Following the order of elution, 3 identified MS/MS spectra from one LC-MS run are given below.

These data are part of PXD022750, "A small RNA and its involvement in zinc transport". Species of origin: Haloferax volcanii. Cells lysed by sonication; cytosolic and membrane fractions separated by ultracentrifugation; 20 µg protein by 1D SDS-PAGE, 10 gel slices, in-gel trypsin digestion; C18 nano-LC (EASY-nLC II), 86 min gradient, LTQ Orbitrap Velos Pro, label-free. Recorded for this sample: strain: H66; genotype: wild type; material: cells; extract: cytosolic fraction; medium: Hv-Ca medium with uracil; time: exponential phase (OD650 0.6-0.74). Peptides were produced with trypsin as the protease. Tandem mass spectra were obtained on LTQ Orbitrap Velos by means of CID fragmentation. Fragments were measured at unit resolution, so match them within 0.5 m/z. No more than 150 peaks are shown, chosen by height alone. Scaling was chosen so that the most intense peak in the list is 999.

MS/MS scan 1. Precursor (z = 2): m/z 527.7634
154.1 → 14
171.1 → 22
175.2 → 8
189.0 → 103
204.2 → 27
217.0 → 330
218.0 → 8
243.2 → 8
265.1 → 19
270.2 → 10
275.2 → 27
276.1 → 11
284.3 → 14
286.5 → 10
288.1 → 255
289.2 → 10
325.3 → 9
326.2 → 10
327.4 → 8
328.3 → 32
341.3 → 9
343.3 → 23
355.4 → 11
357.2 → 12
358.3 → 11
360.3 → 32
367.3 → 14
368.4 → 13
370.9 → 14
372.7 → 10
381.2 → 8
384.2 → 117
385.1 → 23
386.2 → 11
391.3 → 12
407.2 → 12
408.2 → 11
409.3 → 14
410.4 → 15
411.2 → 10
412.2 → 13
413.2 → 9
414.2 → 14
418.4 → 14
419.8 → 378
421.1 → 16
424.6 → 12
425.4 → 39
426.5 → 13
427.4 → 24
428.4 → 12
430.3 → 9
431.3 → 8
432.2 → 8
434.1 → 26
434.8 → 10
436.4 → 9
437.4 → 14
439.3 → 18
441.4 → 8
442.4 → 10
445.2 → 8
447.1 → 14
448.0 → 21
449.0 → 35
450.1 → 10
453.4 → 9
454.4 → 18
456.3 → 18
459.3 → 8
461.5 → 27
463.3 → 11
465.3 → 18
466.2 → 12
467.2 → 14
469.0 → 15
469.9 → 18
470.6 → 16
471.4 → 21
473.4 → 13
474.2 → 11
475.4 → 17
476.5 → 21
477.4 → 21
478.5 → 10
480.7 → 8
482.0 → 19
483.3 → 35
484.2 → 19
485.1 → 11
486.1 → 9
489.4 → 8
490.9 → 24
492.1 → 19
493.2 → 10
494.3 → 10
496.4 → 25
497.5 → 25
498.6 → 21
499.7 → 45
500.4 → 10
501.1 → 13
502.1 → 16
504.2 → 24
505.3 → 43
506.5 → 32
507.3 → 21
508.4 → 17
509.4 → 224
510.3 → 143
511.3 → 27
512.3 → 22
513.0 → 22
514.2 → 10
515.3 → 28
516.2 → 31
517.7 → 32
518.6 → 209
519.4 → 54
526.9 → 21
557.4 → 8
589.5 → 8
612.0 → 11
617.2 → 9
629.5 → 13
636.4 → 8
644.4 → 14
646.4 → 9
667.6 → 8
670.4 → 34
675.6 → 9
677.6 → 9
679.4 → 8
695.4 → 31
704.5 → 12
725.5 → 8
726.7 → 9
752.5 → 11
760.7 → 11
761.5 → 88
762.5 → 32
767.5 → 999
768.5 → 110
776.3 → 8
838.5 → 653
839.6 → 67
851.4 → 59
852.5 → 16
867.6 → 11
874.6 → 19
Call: SEAPFYGVGK
Posterior probability: 99%
Mods: none
Monoisotopic mass: 1053.5131 Da
Error: -0.8 ppm
Intensity explained: 59%
Backbone bonds with an ion: 5 of 9
Taxon: Haloferax volcanii
Peak identities: 204.2 y2; 360.3 y4; 670.4 y6; 767.5 y7; 384.2 y7++; 838.5 y8; 419.8 y8++; 217.0 b2; 288.1 b3; 695.4 b6; 851.4 b8; 343.3 y4-NH3; 505.3 y5-H2O; 189.0 a2; 518.6 precursor-H2O++; 768.5 y7 13C; 839.6 y8 13C; 852.5 b8 13C

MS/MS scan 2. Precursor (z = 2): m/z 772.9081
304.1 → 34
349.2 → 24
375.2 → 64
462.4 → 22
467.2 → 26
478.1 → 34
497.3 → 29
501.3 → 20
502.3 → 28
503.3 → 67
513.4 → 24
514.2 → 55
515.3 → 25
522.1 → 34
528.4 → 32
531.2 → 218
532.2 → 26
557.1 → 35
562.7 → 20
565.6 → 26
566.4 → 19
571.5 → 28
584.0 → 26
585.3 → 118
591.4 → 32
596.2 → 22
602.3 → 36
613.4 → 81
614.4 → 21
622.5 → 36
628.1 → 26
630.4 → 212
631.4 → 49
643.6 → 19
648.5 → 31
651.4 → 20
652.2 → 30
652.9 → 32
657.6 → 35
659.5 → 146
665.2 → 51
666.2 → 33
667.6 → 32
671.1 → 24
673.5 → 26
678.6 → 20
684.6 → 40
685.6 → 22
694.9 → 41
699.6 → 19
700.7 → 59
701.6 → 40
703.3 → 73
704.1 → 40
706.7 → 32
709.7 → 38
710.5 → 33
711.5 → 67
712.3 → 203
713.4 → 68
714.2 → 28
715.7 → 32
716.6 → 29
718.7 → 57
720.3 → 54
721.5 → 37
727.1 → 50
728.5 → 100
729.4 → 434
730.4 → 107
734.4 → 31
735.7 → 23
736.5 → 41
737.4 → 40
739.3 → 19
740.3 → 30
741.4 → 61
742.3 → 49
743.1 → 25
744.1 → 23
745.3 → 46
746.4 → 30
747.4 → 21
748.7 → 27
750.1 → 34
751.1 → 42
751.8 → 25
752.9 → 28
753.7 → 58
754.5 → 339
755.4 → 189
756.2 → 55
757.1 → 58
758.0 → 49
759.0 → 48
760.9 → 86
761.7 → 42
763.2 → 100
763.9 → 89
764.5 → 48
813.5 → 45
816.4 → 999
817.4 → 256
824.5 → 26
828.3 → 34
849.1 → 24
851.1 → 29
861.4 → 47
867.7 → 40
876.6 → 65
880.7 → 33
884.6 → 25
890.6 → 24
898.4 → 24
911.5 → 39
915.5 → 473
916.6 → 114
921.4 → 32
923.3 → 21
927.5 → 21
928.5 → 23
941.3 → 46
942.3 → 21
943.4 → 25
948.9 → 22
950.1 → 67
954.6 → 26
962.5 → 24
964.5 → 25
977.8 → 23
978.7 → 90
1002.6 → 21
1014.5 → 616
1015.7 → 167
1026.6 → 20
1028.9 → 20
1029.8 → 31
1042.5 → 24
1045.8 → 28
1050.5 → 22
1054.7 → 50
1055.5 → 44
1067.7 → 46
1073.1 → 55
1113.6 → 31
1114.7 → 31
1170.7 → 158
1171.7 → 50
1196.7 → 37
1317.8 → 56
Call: NIM[Oxidation]GVVVPQIESSR
Posterior probability: 99%
Mods: oxidation on M3
Monoisotopic mass: 1543.8028 Da
Error: -0.8 ppm
Intensity explained: 51%
Backbone bonds with an ion: 9 of 13
Taxon: Haloferax volcanii
Peak identities: 349.2 y3; 591.4 y5; 816.4 y7; 915.5 y8; 1014.5 y9; 1113.6 y10; 1170.7 y11; 1317.8 y12; 659.5 y12++; 375.2 b3; 531.2 b5; 630.4 b6; 729.4 b7; 1067.7 b10; 1196.7 b11; 514.2 b5-NH3; 613.4 b6-NH3; 712.3 b7-NH3; 1050.5 b10-NH3; 503.3 a5; 602.3 a6; 763.9 precursor-H2O++; 515.3 b5-NH3 13C; 532.2 b5 13C; 614.4 b6-NH3 13C; 631.4 b6 13C; 713.4 b7-NH3 13C; 730.4 b7 13C; 817.4 y7 13C; 916.6 y8 13C; 1015.7 y9 13C; 1171.7 y11 13C

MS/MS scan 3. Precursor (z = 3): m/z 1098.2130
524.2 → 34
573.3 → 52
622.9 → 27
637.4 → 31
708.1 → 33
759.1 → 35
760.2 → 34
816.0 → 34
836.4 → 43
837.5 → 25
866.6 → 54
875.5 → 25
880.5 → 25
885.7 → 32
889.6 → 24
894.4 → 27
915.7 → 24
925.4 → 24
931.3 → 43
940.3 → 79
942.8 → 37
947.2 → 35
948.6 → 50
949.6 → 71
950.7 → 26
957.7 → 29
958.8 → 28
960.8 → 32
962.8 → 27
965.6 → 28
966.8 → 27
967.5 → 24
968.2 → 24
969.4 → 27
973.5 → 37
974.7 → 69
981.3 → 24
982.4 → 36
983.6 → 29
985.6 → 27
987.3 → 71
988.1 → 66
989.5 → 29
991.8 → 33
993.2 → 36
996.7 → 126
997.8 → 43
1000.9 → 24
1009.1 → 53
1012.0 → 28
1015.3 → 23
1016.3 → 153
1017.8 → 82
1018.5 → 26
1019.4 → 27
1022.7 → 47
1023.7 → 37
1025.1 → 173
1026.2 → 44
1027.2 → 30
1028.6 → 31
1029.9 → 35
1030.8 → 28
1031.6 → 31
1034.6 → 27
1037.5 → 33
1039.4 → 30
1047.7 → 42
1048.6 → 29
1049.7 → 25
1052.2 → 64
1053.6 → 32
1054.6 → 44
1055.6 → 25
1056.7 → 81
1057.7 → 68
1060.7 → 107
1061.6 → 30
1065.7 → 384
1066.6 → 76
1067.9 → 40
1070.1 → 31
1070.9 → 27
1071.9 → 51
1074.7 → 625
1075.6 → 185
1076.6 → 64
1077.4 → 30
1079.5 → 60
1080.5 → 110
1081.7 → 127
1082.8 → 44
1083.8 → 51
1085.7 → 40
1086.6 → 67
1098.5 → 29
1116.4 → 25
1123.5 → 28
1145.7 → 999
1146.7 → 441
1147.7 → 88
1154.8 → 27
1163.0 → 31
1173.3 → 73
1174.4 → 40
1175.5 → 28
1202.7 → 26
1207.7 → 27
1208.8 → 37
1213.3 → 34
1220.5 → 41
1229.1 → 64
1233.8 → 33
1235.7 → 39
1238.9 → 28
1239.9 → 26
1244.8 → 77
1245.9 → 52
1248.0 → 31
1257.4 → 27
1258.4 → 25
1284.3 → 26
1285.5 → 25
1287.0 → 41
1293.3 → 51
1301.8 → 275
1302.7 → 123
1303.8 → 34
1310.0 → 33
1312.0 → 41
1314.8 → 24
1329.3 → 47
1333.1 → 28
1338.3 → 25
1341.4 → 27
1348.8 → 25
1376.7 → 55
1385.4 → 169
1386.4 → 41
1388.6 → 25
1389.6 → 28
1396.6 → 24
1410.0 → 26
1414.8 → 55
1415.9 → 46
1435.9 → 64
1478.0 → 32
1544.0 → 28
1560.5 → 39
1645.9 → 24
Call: GRDADDEGSAAEDVFLTELGVPVLQAITTM[Oxidation]R
Posterior probability: 90%
Mods: oxidation on M30
Monoisotopic mass: 3291.5929 Da
Error: +7.4 ppm
Intensity explained: 43%
Backbone bonds with an ion: 9 of 30
Taxon: Haloferax volcanii
Peak identities: 637.4 y5; 836.4 y7; 949.6 y8; 1145.7 y10; 1244.8 y11; 1301.8 y12; 1414.8 y13; 1388.6 b14; 996.7 b19++; 1025.1 b20++; 1074.7 b21++; 1385.4 b27++; 1016.3 b20-H2O++; 1065.7 b21-H2O++; 837.5 y7 13C; 950.7 y8 13C; 1146.7 y10 13C; 1245.9 y11 13C; 1302.7 y12 13C; 1415.9 y13 13C